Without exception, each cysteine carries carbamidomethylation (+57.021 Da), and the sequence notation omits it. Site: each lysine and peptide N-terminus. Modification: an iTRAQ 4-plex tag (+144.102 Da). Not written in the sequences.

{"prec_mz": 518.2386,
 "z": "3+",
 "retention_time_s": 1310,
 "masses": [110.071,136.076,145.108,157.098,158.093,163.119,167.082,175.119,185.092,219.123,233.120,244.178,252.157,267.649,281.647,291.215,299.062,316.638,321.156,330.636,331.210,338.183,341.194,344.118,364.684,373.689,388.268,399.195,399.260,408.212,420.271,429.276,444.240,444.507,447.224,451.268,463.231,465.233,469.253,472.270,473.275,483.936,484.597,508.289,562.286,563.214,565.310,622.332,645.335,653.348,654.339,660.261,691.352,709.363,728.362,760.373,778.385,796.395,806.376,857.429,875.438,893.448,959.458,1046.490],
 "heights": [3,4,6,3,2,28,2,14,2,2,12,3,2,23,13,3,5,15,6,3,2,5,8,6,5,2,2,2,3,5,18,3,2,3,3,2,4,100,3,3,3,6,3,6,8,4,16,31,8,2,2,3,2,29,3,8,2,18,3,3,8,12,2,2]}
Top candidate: HGS[+79.9663]GPPSSGGGLYR
Estimated confidence: 0.99
Mods: phosphorylation on S3; Formula: C60[13C]3H98N20[15N]O23P; Theoretical neutral mass: 1551.6953 Da; Precursor mass error: -0.9 ppm; Share of listed intensity explained: 63%; Backbone bonds with an ion: 10 of 13; Species: Homo sapiens; Order taken from the database: H1-G4
Annotation: 175.119: y1 +R | 338.183: y2 +Y | 451.268: y3 +L | 508.289: y4 +G | 565.310: y5 +G | 622.332: y6 +G | 709.363: y7 +S | 796.395: y8 +S | 893.448: y9 +P | 447.224: y9 2+ | 563.214: b4 | 660.261: b5 +P | 330.636: b5 2+ | 158.093: y1-NH3 | 321.156: y2-NH3 | 691.352: y7-H2O | 778.385: y8-H2O | 875.438: y9-H2O | 408.212: b3-H3PO4 | 465.233: b4-H3PO4 | 233.120: b4-H3PO4 2+ | 562.286: b5-H3PO4 | 281.647: b5-H3PO4 2+ | 373.689: b7-H3PO4 2+ | 157.098: internal PS-CO | 167.082: internal PS-H2O | 185.092: internal PS | 110.071: imm H | 136.076: imm Y | 145.108: cleaved tag

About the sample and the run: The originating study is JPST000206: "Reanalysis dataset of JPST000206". Sample species: Homo sapiens. Recorded for this sample: strain: HCT116; material: cells; extract: IMAC phosphopeptide enrichment; itraq mix: metastatic clone (116, 117) and non-metastatic parent clone (114, 115). Proteins were digested with trypsin. For these measurements the instrument was LTQ Orbitrap Velos.